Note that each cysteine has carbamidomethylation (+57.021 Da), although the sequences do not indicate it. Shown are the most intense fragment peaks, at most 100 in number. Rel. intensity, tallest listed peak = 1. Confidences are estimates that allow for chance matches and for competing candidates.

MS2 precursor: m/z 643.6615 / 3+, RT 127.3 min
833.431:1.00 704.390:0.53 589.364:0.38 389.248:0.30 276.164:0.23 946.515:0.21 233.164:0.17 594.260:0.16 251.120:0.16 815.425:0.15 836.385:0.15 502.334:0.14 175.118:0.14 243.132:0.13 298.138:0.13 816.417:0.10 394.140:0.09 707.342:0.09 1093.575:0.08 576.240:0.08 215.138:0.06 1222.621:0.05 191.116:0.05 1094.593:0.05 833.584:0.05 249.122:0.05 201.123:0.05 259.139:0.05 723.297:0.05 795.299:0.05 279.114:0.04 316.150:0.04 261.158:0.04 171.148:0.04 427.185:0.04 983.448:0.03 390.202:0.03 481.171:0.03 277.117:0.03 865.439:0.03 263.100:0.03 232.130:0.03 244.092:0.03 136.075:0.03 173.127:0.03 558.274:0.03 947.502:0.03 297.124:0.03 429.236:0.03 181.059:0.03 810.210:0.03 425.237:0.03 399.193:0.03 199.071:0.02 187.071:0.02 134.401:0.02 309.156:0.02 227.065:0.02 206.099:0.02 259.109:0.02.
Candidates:
1. MFDSLIEFIEDSLITR - 99%
Modified residues: none; Chemical formula: C87H137N19O28S; Monoisotopic mass: 1927.9601 Da; Mass error: +1.3 ppm; Cleavages seen: 14 of 15; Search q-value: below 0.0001; Protein: Nucleoid occlusion factor SlmA (slmA, Q8X580); Species: Escherichia coli
Assigned peaks:
175.118: y1
276.164: y2
389.248: y3
502.334: y4
589.364: y5
704.390: y6
833.431: y7
946.515: y8
1093.575: y9
1222.621: y10
279.114: b2
394.140: b3
481.171: b4
594.260: b5
707.342: b6
836.385: b7
983.448: b8
259.139: y2-NH3
815.425: y7-H2O
816.417: y7-NH3
576.240: b5-H2O
251.120: a2
173.127: int SL-CO
201.123: int SL
215.138: int IT
233.164: int FI-CO
243.132: int IE
249.122: int EF-CO
261.158: int FI
263.100: int FD
277.117: int EF
298.138: int DSL-H2O
316.150: int DSL
390.202: int IEF

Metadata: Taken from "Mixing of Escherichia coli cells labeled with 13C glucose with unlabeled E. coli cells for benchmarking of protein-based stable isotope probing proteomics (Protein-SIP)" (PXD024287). The sample originates from Escherichia coli. The sample: strain: K-12; material: cell pellet; medium: M9 minimal medium with glucose. The protease used was trypsin. Data were collected with HCD fragmentation on Q Exactive Plus.